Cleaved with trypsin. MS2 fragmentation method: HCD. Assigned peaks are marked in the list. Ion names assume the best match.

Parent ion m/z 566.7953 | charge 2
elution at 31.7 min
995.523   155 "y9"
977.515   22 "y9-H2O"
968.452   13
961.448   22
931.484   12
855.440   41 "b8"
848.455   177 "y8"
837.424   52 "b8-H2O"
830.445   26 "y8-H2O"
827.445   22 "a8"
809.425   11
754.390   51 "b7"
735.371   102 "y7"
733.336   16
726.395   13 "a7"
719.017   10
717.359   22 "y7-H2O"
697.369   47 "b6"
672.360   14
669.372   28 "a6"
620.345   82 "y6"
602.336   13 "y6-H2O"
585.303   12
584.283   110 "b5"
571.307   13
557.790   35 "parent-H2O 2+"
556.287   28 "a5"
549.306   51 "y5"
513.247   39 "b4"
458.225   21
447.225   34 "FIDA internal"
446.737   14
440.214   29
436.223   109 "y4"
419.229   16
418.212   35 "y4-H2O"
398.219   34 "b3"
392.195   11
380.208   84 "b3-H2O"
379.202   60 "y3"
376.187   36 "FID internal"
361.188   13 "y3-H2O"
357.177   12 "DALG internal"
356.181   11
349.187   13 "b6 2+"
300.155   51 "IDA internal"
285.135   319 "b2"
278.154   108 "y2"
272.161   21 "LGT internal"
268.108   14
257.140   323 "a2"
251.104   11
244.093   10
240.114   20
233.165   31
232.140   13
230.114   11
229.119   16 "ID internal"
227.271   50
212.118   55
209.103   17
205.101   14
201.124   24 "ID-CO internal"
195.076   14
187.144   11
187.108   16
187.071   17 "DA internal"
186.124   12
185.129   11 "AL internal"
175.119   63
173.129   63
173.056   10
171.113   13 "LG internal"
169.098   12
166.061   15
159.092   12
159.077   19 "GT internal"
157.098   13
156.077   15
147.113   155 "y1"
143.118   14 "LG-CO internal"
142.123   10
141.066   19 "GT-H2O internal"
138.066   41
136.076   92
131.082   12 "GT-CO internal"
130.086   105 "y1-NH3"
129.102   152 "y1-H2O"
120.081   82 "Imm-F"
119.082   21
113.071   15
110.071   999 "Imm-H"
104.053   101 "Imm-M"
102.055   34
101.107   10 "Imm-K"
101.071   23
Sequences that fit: {"HFIDALGTMK": 0.99}
Precursor mass error: +1.2 ppm
Matched intensity: 81%
Cleavages seen: 9 of 9
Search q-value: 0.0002
Neutral mass: 1131.576 Da
Peptide ends: one end was not made by the enzyme